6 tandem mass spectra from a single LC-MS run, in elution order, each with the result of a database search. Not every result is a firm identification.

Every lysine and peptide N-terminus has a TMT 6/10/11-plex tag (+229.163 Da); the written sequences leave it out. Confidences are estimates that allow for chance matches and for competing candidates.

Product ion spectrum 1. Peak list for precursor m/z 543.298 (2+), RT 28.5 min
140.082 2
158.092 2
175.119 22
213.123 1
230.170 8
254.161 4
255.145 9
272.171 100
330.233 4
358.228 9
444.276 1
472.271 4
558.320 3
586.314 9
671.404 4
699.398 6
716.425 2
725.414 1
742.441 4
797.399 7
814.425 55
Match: QNNLDPR
Confidence: 90%
Peaks accounted for: [(158.092, "y1-NH3"), (175.119, "y1"), (230.170, "cleaved tag"), (254.161, "y2-H2O"), (255.145, "y2-NH3"), (272.171, "y2"), (330.233, "a1"), (358.228, "b1"), (444.276, "a2"), (472.271, "b2"), (558.320, "a3"), (586.314, "b3"), (671.404, "a4"), (699.398, "b4"), (797.399, "b5-NH3"), (814.425, "b5")]

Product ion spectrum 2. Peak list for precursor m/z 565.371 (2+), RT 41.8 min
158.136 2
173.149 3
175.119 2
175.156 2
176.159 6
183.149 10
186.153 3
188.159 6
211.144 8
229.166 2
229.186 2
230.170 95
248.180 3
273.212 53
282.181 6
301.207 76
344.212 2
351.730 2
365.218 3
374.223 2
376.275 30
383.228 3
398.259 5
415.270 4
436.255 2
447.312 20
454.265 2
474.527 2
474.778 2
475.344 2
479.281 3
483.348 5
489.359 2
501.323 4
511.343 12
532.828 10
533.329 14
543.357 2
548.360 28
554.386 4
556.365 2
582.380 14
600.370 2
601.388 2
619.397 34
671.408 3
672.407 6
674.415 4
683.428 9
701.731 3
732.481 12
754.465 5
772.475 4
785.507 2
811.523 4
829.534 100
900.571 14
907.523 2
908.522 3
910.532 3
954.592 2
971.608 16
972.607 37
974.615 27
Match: APLATAK
Confidence: 95%
Peaks accounted for: [(183.149, "int. PL-CO"), (211.144, "int. PL"), (230.170, "cleaved tag"), (273.212, "a1"), (282.181, "int. PLA"), (301.207, "b1"), (376.275, "y1"), (383.228, "int. PLAT"), (398.259, "b2"), (415.270, "y6(2+)"), (447.312, "y2"), (454.265, "int. PLATA"), (483.348, "a3"), (511.343, "b3"), (548.360, "y3"), (554.386, "a4"), (556.365, "precursor-H2O(2+)"), (582.380, "b4"), (601.388, "y4-H2O"), (619.397, "y4"), (683.428, "b5"), (732.481, "y5"), (754.465, "b6"), (811.523, "y6-H2O"), (829.534, "y6")]

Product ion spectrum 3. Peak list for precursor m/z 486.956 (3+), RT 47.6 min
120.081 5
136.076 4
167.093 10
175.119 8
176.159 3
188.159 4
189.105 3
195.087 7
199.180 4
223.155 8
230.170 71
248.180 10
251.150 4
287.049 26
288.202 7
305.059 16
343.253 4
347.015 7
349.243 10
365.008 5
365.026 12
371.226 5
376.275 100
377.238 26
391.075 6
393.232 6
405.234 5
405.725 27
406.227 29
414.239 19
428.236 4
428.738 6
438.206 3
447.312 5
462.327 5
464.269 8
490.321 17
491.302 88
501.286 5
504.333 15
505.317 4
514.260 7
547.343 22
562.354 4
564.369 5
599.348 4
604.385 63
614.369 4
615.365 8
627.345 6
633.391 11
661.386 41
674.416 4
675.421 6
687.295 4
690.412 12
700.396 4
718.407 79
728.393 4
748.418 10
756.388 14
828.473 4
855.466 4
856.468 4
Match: FIGNGHIDK
Confidence: 90%
Peaks accounted for: [(120.081, "imm(F)"), (167.093, "int. GH-CO"), (195.087, "int. GH"), (223.155, "int. HI-CO"), (230.170, "cleaved tag"), (251.150, "int. HI"), (349.243, "a1"), (371.226, "y4(2+)"), (376.275, "y1"), (377.238, "b1"), (428.236, "b6(2+)"), (462.327, "a2"), (490.321, "b2"), (491.302, "y2"), (547.343, "b3"), (604.385, "y3"), (633.391, "a4"), (661.386, "b4"), (690.412, "a5"), (700.396, "b5-H2O"), (718.407, "b5"), (855.466, "b6"), (856.468, "b6+i")]

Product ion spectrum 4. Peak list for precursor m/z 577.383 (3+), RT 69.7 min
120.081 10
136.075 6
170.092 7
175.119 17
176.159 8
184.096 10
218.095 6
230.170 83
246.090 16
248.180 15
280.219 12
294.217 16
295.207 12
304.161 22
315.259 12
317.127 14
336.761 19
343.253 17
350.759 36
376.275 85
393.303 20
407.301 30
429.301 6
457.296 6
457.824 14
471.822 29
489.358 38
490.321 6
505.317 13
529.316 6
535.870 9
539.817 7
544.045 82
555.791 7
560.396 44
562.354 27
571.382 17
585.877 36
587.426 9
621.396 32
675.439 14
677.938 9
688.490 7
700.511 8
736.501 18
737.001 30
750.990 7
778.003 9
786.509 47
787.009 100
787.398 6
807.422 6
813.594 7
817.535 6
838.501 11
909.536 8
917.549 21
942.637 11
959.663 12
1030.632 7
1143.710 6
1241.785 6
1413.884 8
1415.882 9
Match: not identified

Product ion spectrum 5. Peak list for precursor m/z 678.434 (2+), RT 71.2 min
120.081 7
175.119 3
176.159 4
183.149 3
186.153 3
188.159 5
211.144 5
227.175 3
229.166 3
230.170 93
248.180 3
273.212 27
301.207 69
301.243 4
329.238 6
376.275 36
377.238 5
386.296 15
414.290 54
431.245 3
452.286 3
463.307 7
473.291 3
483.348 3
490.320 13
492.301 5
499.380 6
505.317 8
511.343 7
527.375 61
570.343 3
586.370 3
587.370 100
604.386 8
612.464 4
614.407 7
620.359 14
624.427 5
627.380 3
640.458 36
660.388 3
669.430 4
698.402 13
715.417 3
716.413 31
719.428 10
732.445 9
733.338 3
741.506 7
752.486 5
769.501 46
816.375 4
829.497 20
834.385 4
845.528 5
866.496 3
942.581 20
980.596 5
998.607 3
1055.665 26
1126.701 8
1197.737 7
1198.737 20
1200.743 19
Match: APLIQVEK
Confidence: 85%
Peaks accounted for: [(230.170, "cleaved tag"), (273.212, "a1"), (301.207, "b1"), (376.275, "y1"), (452.286, "int. PLIQ"), (483.348, "a3"), (505.317, "y2"), (511.343, "b3"), (586.370, "y3-H2O"), (604.386, "y3"), (624.427, "b4"), (669.430, "precursor-H2O(2+)"), (715.417, "y4-NH3"), (732.445, "y4"), (752.486, "b5"), (845.528, "y5"), (980.596, "b7"), (1055.665, "y7")]

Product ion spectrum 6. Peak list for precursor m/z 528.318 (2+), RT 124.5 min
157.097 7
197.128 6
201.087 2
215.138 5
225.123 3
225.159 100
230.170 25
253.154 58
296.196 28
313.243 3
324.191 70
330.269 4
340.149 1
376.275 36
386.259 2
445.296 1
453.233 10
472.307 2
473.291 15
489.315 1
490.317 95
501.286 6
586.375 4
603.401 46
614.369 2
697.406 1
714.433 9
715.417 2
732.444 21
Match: no peptide assigned

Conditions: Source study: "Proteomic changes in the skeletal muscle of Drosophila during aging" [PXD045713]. Source species: Drosophila melanogaster. For digestion, trypsin was used. Spectra were acquired by HCD fragmentation; the instrument was Orbitrap Fusion.